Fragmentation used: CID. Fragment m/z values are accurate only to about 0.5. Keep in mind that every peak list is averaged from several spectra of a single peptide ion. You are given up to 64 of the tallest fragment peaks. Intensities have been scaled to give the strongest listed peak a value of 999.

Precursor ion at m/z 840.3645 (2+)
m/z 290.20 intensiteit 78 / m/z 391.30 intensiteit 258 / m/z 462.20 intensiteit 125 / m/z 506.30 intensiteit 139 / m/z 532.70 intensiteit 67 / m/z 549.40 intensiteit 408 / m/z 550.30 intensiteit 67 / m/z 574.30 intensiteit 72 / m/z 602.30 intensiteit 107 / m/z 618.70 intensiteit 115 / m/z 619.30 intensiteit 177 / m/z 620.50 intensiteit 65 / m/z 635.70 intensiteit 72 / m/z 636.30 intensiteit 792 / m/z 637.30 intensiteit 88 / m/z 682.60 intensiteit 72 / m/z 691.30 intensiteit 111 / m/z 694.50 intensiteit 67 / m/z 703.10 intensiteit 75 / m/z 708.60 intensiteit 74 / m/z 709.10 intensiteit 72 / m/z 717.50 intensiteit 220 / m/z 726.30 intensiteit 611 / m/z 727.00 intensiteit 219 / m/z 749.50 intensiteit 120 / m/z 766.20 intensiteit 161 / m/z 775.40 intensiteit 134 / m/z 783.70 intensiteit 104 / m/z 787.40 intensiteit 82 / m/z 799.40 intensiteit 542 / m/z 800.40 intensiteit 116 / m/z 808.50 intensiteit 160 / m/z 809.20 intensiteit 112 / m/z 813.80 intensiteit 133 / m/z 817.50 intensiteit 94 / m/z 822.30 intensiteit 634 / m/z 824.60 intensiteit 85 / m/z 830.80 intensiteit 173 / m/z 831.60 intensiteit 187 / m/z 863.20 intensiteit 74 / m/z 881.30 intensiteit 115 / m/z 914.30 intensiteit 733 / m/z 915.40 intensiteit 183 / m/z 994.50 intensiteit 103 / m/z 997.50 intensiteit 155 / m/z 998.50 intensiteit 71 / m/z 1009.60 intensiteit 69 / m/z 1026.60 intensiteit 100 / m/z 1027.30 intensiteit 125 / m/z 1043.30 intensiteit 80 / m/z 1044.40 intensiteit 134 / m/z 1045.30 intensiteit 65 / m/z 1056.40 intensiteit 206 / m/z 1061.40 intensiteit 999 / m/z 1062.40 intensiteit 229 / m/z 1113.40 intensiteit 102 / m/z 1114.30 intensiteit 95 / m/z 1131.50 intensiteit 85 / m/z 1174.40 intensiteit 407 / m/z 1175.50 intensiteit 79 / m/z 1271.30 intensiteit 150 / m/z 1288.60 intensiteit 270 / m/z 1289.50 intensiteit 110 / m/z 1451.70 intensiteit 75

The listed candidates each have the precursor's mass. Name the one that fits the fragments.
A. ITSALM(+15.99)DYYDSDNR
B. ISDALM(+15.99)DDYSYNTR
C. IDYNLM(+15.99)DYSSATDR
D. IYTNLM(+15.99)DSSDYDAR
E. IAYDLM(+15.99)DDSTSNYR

C, IDYNLM(+15.99)DYSSATDR.

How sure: 0.99
Peak annotations:
290.20 → y2
391.30 → y3
462.20 → y4
549.40 → y5
636.30 → y6
799.40 → y7
914.30 → y8
1061.40 → y9
1174.40 → y10
1288.60 → y11
1451.70 → y12
726.30 → y12 2+
506.30 → b4
619.30 → b5
766.20 → b6
881.30 → b7
1044.40 → b8
1131.50 → b9
1043.30 → y9-H2O
635.70 → y11-H2O 2+
717.50 → y12-H2O 2+
602.30 → b5-NH3
749.50 → b6-NH3
863.20 → b7-H2O
1027.30 → b8-NH3
1113.40 → b9-H2O
831.60 → precursor-H2O 2+
550.30 → y5 isotope
637.30 → y6 isotope
800.40 → y7 isotope
915.40 → y8 isotope
1045.30 → b8 isotope
1062.40 → y9 isotope
1175.50 → y10 isotope